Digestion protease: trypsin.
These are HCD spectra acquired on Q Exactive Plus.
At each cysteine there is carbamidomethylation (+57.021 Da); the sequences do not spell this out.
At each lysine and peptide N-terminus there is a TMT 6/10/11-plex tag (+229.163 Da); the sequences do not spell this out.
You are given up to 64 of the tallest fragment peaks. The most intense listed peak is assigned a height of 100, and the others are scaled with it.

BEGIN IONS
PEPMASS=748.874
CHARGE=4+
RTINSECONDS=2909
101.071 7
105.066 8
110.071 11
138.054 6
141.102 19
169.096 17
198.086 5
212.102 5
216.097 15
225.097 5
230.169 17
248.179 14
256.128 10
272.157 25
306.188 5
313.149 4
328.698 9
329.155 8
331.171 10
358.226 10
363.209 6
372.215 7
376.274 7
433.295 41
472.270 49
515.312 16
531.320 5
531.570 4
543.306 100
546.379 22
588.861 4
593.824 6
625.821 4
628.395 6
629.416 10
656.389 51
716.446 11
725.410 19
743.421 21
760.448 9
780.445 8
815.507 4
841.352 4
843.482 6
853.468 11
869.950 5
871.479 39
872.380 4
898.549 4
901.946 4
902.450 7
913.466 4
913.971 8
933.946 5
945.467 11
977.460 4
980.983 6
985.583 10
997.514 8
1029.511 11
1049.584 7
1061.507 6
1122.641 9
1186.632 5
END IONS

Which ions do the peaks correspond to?
376.274 [y1 +K], 433.295 [y2 +G], 546.379 [y3 +L], 780.445 [y5 +SM[Oxidation]], 625.821 [y9++], 933.946 [y15++], 977.460 [y16++ +S], 1061.507 [y18++ +PA], 358.226 [b1 +Q], 472.270 [b2 +N], 543.306 [b3 +A], 656.389 [b4 +I], 743.421 [b5 +S], 871.479 [b6 +Q], 629.416 [y4-CH4SO], 716.446 [y5-CH4SO], 1049.584 [y8-CH4SO], 1186.632 [y9-CH4SO], 593.824 [y9-CH4SO++], 901.946 [y15-CH4SO++], 945.467 [y16-CH4SO++], 1029.511 [y18-CH4SO++], 725.410 [b5-H2O], 853.468 [b6-H2O], 515.312 [a3], 628.395 [a4], 843.482 [a6], 141.102 [internal PA-CO], 169.096 [internal PA], 198.086 [internal SQ-H2O], 216.097 [internal SQ], 225.097 [internal SH], 256.128 [internal PAS], 272.157 [internal AIS], 313.149 [internal SQP], 101.071 [imm(Q)], 110.071 [imm(H)], 230.169 [tag ion], 902.450 [y15-CH4SO++ isotope]

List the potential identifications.
QNAISQPASGSTFSHHSM[Oxidation]VSM[Oxidation]LGK
Estimated confidence: probable, 90%
Other candidates: none

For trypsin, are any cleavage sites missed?
None were missed.

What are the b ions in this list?
b1, b2, b3, b4, b5 and b6.

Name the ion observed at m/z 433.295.
The annotation at m/z 433.295 is y2, which stands for the last 2 residues (GK), charge 1+.